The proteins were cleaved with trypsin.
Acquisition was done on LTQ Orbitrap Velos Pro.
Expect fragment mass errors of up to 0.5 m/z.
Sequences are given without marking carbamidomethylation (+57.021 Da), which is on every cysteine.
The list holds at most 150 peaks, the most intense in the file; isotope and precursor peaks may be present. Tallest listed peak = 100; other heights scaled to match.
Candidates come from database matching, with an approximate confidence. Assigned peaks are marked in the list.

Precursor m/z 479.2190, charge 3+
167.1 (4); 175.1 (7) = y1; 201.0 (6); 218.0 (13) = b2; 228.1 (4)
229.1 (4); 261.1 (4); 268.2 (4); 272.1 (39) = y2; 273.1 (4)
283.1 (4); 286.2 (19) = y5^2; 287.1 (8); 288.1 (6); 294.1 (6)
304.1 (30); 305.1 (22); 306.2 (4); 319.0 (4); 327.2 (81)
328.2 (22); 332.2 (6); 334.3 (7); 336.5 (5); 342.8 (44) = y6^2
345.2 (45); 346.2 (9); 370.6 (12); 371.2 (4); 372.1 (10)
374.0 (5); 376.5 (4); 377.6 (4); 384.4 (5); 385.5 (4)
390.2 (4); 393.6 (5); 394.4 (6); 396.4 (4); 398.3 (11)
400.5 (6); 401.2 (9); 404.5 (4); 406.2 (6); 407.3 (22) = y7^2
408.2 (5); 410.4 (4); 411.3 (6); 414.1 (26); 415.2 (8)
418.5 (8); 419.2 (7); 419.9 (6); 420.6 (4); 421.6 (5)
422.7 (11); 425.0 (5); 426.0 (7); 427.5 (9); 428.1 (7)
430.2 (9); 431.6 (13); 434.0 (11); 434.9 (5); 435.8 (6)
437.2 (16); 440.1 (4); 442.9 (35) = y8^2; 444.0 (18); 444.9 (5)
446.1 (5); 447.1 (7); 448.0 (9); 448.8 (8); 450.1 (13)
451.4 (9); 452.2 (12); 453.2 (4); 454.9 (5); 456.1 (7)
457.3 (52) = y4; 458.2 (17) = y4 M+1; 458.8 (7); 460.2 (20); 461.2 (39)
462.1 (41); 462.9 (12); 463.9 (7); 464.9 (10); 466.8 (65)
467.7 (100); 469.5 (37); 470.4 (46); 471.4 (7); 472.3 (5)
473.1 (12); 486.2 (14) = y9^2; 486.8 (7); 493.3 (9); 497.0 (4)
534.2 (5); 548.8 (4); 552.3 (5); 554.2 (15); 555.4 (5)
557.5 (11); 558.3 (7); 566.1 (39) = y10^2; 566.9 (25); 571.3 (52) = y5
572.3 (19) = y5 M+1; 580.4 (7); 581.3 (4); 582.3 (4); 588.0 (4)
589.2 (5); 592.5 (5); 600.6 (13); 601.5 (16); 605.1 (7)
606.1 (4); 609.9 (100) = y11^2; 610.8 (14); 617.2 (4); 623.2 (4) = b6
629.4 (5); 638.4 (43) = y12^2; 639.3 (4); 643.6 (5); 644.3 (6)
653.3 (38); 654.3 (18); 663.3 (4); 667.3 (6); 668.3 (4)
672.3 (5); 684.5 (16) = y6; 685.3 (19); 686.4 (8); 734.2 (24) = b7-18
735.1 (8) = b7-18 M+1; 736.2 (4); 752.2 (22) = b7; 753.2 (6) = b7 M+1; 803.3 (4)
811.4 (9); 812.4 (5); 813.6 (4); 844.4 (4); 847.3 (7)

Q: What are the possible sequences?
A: CGSCSAEINGKPR
Assignment confidence: confident
Other candidates: none close

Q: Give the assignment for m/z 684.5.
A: m/z 684.5: y6, the last 6 residues (INGKPR), charge 1+.

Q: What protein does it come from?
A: Succinate dehydrogenase (frdB_2, A0A655AIK4), residues 58 to 70; number of other genes with the same peptide: 1.

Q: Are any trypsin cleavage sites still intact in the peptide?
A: Zero.

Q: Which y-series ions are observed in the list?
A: y1, y2, y4, y5, y6, y7, y8, y9, y10, y11 and y12.